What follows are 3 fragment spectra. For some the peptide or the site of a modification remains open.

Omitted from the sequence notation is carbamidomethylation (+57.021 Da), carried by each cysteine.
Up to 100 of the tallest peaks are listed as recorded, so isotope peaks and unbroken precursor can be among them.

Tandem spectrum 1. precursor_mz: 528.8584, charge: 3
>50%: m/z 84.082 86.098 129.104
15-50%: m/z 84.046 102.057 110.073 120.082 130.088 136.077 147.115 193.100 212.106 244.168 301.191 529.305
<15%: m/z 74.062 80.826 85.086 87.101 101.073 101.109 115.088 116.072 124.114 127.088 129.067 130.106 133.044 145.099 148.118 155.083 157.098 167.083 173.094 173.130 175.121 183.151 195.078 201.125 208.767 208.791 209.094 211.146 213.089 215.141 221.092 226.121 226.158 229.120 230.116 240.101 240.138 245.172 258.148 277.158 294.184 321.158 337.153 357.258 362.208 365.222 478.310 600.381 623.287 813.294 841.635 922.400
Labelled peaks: -
Call: none found

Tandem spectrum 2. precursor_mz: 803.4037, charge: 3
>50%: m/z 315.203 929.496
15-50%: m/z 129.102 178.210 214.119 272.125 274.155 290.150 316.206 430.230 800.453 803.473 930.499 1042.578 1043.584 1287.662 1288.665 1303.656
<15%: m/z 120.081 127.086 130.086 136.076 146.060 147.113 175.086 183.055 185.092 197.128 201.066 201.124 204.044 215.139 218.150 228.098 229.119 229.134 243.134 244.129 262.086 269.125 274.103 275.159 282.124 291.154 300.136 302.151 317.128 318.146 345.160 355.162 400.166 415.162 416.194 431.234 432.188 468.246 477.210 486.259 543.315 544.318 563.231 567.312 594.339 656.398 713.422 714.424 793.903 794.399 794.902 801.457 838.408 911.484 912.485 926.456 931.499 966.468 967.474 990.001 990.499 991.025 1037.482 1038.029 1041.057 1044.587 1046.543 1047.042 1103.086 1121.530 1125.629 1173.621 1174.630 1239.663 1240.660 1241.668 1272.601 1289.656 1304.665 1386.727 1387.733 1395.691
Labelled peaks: -
Call: not identified

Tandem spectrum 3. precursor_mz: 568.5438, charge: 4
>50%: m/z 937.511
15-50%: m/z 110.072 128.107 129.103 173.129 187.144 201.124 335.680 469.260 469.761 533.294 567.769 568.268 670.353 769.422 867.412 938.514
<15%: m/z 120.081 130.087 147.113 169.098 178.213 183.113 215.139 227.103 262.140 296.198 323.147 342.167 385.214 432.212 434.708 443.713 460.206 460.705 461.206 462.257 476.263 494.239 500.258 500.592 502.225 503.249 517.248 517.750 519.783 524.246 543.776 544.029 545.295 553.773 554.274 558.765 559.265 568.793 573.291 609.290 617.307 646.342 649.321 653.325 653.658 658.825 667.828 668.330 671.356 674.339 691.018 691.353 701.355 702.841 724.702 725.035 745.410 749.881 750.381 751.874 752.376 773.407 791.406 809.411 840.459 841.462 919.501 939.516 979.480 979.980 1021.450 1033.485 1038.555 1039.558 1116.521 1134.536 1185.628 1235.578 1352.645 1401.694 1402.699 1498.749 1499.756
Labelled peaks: y1 at 147.11; y2 at 262.14; y4 at 462.26; y5 at 533.29; y6 at 670.35; y6²⁺ at 335.68; y7 at 769.42; y7²⁺ at 385.21; y8 at 840.46; y9 at 937.51; y9²⁺ at 469.26; y10 at 1038.56; y10²⁺ at 519.78; y11 at 1185.63; y1-H2O at 129.10; y1-NH3 at 130.09; y6-NH3 at 653.33; y9-H2O at 919.50; y12-NH3²⁺ at 649.32; b2-H3PO4 at 183.11; b3-H3PO4 at 296.20; internal PA at 169.10; internal SL-CO at 173.13; internal SL at 201.12; internal PAVHA at 476.26; immonium H at 110.07; immonium F at 120.08; y9²⁺ 13C at 469.76; y6 13C at 671.36; y8 13C at 841.46; y9 13C at 938.51; y9 13C2 at 939.52; y10 13C at 1039.56
Call: VT[+79.9663]LAAHLPAEFTPAVHASLDK at M+3
Est. probability: 95%

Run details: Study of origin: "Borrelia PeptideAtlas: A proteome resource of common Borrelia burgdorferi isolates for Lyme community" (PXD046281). The sample was prepared from Borreliella burgdorferi. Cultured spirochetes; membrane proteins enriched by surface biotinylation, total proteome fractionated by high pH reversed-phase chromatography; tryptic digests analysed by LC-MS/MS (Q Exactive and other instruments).